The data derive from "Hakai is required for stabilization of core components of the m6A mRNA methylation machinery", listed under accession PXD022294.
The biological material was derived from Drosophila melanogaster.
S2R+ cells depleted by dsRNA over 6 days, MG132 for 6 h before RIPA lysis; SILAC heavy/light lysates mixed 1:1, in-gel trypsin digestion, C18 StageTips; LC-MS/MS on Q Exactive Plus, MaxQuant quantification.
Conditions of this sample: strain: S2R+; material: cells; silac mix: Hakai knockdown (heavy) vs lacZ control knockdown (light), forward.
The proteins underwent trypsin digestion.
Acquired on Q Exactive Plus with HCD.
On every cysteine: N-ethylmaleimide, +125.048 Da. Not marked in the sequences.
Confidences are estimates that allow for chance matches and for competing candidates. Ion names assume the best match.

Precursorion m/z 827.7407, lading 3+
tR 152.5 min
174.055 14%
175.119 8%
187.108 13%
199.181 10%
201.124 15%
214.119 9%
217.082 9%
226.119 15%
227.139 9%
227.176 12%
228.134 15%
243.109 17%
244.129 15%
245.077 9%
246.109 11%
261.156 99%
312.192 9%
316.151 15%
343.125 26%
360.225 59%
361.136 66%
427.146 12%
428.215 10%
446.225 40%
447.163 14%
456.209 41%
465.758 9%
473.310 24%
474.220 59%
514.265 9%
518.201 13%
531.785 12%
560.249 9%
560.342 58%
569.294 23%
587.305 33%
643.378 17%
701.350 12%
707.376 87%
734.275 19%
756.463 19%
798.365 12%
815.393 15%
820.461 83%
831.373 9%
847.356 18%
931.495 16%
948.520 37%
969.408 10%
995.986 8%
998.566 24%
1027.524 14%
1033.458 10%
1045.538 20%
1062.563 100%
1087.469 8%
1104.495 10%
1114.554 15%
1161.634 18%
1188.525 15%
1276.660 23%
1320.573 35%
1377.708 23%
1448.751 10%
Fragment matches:
- 261.156: y2
- 360.225: y3
- 473.310: y4
- 560.342: y5
- 707.376: y6
- 820.461: y7
- 948.520: y8
- 1062.563: y9
- 531.785: y9++
- 1161.634: y10
- 1276.660: y11
- 1377.708: y12
- 1448.751: y13
- 246.109: b3
- 361.136: b4
- 474.220: b5
- 587.305: b6
- 701.350: b7
- 815.393: b8
- 1033.458: b9
- 1104.495: b10
- 1320.573: b12
- 244.129: y2-NH3
- 643.378: y6-CH4SO
- 756.463: y7-CH4SO
- 931.495: y8-NH3
- 465.758: y8-H2O++
- 998.566: y9-CH4SO
- 1045.538: y9-NH3
- 995.986: y17-NH3++
- 343.125: b4-H2O
- 456.209: b5-H2O
- 569.294: b6-H2O
- 798.365: b8-NH3
- 1087.469: b10-NH3
- 1188.525: b11-NH3
- 446.225: a5
- 199.181: int(IL-CO)
- 201.124: int(SL)
- 214.119: int(VN)
- 217.082: int(TD)
- 227.176: int(IL)
- 228.134: int(LN)
- 243.109: int(NQ)
- 316.151: int(SDI)
- 447.163: int(NNW[Dioxidation])
- 518.201: int(NNW[Dioxidation]A)
- 560.249: int(LNNW[Dioxidation])
Proposed peptide: SASDILNNW[Dioxidation]ATDVNQLM[Oxidation]SLVNK (prob. 90%)
PTMs: dioxidation on W9 and oxidation on M17
Elemental formula: C104H169N29O39S
Precursor mass error: +6.0 ppm
Intensity explained: 87%
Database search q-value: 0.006
Protein match: GH11341p (Rpn5, Q9V3Z4)
Residues: 461-482
Taxon: Drosophila melanogaster
Order not fixed by the main ion series: S1-S3, N21-K22